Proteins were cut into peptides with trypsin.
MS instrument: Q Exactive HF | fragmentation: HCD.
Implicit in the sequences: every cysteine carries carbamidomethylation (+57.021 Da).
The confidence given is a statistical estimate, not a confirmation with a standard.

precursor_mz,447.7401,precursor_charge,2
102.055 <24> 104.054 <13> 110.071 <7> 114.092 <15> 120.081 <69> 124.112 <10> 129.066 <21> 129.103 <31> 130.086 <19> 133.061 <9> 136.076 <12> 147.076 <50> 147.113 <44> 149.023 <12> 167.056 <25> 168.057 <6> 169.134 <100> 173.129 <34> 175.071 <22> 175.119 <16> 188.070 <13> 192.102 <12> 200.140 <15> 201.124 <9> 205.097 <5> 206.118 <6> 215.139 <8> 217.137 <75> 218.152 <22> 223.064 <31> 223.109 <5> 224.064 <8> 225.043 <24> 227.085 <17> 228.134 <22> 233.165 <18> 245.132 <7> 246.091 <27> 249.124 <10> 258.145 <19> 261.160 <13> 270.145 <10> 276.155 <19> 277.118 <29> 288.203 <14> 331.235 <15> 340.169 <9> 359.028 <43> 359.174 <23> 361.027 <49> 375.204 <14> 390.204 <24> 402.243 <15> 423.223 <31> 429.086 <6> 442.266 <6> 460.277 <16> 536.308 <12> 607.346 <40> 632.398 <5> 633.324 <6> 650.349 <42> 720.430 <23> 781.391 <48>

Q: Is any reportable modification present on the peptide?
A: No modifications to list.

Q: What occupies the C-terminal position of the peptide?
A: That is lysine (K).

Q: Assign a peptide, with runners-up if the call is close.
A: IMNLFEK
How sure: high, 99%
Alternative assignments: n/a

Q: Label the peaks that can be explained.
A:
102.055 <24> [imm. E] 104.054 <13> [imm. M] 110.071 <7> [unassigned] 114.092 <15> [unassigned] 120.081 <69> [imm. F] 124.112 <10> [unassigned] 129.066 <21> [unassigned] 129.103 <31> [y1-H2O] 130.086 <19> [y1-NH3] 133.061 <9> [unassigned] 136.076 <12> [unassigned] 147.076 <50> [unassigned] 147.113 <44> [y1] 149.023 <12> [unassigned] 167.056 <25> [unassigned] 168.057 <6> [unassigned] 169.134 <100> [unassigned] 173.129 <34> [unassigned] 175.071 <22> [unassigned] 175.119 <16> [unassigned] 188.070 <13> [unassigned] 192.102 <12> [unassigned] 200.140 <15> [unassigned] 201.124 <9> [unassigned] 205.097 <5> [unassigned] 206.118 <6> [unassigned] 215.139 <8> [unassigned] 217.137 <75> [a2] 218.152 <22> [unassigned] 223.064 <31> [unassigned] 223.109 <5> [unassigned] 224.064 <8> [unassigned] 225.043 <24> [unassigned] 227.085 <17> [unassigned] 228.134 <22> [unassigned] 233.165 <18> [unassigned] 245.132 <7> [b2] 246.091 <27> [unassigned] 249.124 <10> [unassigned] 258.145 <19> [y2-H2O] 261.160 <13> [unassigned] 270.145 <10> [unassigned] 276.155 <19> [y2] 277.118 <29> [unassigned] 288.203 <14> [unassigned] 331.235 <15> [unassigned] 340.169 <9> [unassigned] 359.028 <43> [unassigned] 359.174 <23> [b3] 361.027 <49> [unassigned] 375.204 <14> [internal NLF] 390.204 <24> [internal LFE] 402.243 <15> [unassigned] 423.223 <31> [y3] 429.086 <6> [unassigned] 442.266 <6> [unassigned] 460.277 <16> [unassigned] 536.308 <12> [y4] 607.346 <40> [unassigned] 632.398 <5> [unassigned] 633.324 <6> [y5-NH3] 650.349 <42> [y5] 720.430 <23> [unassigned] 781.391 <48> [y6]